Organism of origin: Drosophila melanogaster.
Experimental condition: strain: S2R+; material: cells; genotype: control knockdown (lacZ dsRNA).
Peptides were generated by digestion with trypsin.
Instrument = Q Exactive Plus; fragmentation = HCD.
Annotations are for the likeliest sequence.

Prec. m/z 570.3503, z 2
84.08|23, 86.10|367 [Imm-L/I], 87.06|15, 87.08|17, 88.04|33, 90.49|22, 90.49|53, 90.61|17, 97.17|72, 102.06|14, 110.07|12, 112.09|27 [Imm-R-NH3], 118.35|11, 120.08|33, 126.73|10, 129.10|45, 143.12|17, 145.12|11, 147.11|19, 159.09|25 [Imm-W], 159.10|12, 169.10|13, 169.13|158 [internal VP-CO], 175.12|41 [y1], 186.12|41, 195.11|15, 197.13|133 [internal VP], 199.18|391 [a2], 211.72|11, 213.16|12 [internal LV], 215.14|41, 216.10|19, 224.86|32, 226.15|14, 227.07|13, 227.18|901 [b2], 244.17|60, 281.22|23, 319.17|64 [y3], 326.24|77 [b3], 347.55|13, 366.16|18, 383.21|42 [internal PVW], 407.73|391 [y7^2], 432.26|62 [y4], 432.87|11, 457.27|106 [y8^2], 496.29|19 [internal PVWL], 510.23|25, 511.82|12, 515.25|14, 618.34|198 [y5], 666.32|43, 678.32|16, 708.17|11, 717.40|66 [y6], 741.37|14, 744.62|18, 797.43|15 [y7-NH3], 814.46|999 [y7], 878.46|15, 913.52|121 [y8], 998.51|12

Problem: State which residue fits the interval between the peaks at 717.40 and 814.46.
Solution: Subtraction gives 97.06, which matches the residue mass of proline (P) (97.05).

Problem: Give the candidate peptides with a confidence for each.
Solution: LLVPVWLGSR 0.99